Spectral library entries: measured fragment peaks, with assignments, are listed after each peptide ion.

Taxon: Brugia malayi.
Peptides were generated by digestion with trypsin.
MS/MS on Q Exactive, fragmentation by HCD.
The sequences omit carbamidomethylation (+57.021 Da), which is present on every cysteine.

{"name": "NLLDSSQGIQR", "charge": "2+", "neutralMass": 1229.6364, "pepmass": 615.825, "masses": [101.071, 102.055, 110.071, 112.087, 113.107, 115.050, 115.086, 116.070, 120.080, 129.065, 129.102, 136.075, 138.091, 141.102, 143.117, 154.061, 155.117, 157.060, 158.092, 171.112, 175.071, 175.118, 183.112, 186.086, 199.180, 200.139, 201.123, 203.066, 211.107, 216.097, 226.118, 228.133, 229.118, 236.175, 238.081, 244.092, 252.096, 268.139, 269.123, 272.087, 273.118, 282.180, 286.150, 299.170, 303.176, 323.206, 324.190, 341.217, 360.150, 416.260, 456.247, 473.281, 475.176, 502.260, 584.310, 601.339, 688.371, 775.402, 872.417, 873.408, 890.429, 985.500, 1003.513, 1126.582], "heights": [6, 2, 3, 3, 2, 2, 3, 4, 4, 3, 3, 5, 9, 12, 4, 2, 24, 2, 5, 2, 2, 19, 28, 3, 4, 100, 5, 3, 4, 4, 3, 30, 6, 3, 2, 2, 2, 5, 4, 2, 4, 7, 9, 2, 9, 4, 4, 17, 3, 2, 2, 12, 3, 3, 3, 7, 11, 37, 4, 4, 56, 3, 46, 3], "label": ["imm(Q)", "", "", "imm(R-NH3)", "", "", "", "", "", "", "", "", "", "", "internal GI-CO", "", "", "internal SS-H2O", "y1-NH3", "internal GI", "internal SS", "y1", "", "internal QG", "", "a2", "internal LD-CO", "internal DS", "b2-NH3", "internal SQ", "", "b2", "internal LD", "", "", "", "", "", "", "", "internal SQG", "", "y2-NH3", "internal QGI", "y2", "b3-H2O", "b3-NH3", "b3", "internal SSQG", "y3", "b4", "y4", "", "y9++", "y5-NH3", "y5", "y6", "y7", "y8-H2O", "y8-NH3", "y8", "y9-H2O", "y9", ""]}
Probability correct: 0.99